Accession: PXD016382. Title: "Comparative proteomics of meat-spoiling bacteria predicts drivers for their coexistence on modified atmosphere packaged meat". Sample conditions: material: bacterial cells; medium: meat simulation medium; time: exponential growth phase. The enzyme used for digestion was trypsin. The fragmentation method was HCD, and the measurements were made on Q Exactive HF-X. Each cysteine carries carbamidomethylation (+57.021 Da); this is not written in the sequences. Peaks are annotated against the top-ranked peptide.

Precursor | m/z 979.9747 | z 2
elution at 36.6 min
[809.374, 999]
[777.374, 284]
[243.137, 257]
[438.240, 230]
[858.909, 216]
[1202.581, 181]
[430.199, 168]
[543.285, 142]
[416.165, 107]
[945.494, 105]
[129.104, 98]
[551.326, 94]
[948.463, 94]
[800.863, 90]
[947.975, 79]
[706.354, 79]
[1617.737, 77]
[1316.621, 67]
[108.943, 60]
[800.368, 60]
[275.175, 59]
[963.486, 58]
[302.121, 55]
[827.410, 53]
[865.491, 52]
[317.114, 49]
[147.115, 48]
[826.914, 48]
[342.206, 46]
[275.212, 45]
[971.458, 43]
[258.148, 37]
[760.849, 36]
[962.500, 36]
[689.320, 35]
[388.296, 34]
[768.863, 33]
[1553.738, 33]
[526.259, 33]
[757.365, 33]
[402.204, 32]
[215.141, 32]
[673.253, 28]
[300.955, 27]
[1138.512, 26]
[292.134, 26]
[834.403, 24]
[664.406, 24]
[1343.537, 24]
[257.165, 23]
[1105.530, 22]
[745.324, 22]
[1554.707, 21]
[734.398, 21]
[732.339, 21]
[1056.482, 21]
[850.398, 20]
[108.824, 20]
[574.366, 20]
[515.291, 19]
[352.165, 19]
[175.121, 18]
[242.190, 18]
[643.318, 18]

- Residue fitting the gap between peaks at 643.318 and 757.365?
  The residue matching the gap of 114.047 is asparagine (N), residue mass 114.043.

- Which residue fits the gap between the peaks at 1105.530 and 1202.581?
  Gap of 97.051 observed, consistent with residue mass 97.053 for proline (P).

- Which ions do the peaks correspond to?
  147.115 = y1 +K, 275.212 = y2 +K, 388.296 = y3 +L, 574.366 = y5 +GE, 734.398 = y6 +C, 945.494 = y8 +PN, 1105.530 = y9 +C, 1202.581 = y10 +P, 1316.621 = y11 +N, 732.339 = y12(2+) +M(+15.99), 760.849 = y13(2+) +G, 1617.737 = y14 +P, 809.374 = y14(2+), 858.909 = y15(2+) +V, 243.137 = b2 +LE, 342.206 = b3 +V, 643.318 = b6 +PGM(+15.99), 757.365 = b7 +N, 129.104 = y1-H2O, 1553.738 = y14-CH4SO, 777.374 = y14-CH4SO(2+), 800.368 = y14-H2O(2+), 800.863 = y14-NH3(2+), 826.914 = y15-CH4SO(2+), 850.398 = y15-NH3(2+), 215.141 = a2, 947.975 = precursor-CH4SO(2+), 971.458 = precursor-NH3(2+), 242.190 = int(LK), 302.121 = int(PGM(+15.99)), 416.165 = int(PGM(+15.99)N), 673.253 = int(PGM(+15.99)NPC), 827.410 = y15-CH4SO(2+)+i

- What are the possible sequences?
    LEVPGM(+15.99)NPCPNCGELKK, probability 99%

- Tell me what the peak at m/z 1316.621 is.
  m/z: 1316.621 | Ion: y11 | Description: the last 11 residues (NPCPNCGELKK), charge 1+

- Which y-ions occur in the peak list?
  y1, y2, y3, y5, y6, y8, y9, y10, y11, y12, y13, y14 and y15.